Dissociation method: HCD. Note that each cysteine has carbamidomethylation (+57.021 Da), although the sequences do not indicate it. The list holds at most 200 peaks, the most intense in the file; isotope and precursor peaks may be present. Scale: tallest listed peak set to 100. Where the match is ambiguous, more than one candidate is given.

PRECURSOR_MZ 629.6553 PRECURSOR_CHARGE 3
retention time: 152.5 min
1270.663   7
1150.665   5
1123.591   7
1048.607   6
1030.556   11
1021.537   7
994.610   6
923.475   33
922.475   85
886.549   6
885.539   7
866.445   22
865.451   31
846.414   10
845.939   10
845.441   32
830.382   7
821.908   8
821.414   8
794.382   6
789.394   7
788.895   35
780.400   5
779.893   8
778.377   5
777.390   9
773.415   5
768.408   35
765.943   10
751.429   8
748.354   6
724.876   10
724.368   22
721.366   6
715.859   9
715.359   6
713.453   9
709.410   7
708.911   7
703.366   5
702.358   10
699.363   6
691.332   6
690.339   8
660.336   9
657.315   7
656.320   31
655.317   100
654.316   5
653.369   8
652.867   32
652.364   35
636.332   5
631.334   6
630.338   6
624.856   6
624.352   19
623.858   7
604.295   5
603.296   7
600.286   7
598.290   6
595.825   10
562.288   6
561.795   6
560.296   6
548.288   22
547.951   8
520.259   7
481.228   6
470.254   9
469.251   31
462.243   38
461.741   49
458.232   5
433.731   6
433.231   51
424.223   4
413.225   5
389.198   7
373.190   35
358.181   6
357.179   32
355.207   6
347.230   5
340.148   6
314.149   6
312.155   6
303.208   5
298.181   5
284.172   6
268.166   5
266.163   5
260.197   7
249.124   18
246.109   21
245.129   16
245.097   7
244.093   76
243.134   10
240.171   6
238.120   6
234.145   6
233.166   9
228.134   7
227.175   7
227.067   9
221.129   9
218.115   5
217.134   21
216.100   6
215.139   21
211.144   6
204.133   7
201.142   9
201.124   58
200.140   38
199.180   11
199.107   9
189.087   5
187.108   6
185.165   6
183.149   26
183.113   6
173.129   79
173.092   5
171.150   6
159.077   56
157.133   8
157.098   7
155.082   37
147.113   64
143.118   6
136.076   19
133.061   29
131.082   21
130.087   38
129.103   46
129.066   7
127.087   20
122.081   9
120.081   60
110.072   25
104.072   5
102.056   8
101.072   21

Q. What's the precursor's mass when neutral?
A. Take the m/z, subtract 1.00728, multiply what remains by 3, and you get 1885.944 Da.

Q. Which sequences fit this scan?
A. TGSPFQFTVGPLGEGGAHK, confident, 99%

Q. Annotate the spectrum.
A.
- 147.11: y1
- 284.17: y2
- 355.21: y3
- 469.25: y5
- 598.29: y6
- 655.32: y7
- 768.41: y8
- 865.45: y9
- 433.23: y9²⁺
- 922.48: y10
- 461.74: y10²⁺
- 1021.54: y11
- 561.80: y12²⁺
- 699.36: y14²⁺
- 821.41: y16²⁺
- 547.95: y16³⁺
- 159.08: b2
- 246.11: b3
- 129.10: y1-H2O
- 130.09: y1-NH3
- 266.16: y2-H2O
- 424.22: y9-H2O²⁺
- 600.29: b6-H2O
- 131.08: a2
- 218.12: a3
- 244.09: internal GEG
- 268.17: internal GPL
- 357.18: internal LGEG
- 373.19: internal PFQ
- 520.26: internal PFQF
- 101.07: imm(Q)
- 102.06: imm(E)
- 110.07: imm(H)
- 120.08: imm(F)
- 245.10: internal GEG isotope
- 358.18: internal LGEG isotope
- 433.73: y9²⁺ isotope
- 462.24: y10²⁺ isotope
- 470.25: y5 isotope
- 656.32: y7 isotope
- 923.48: y10 isotope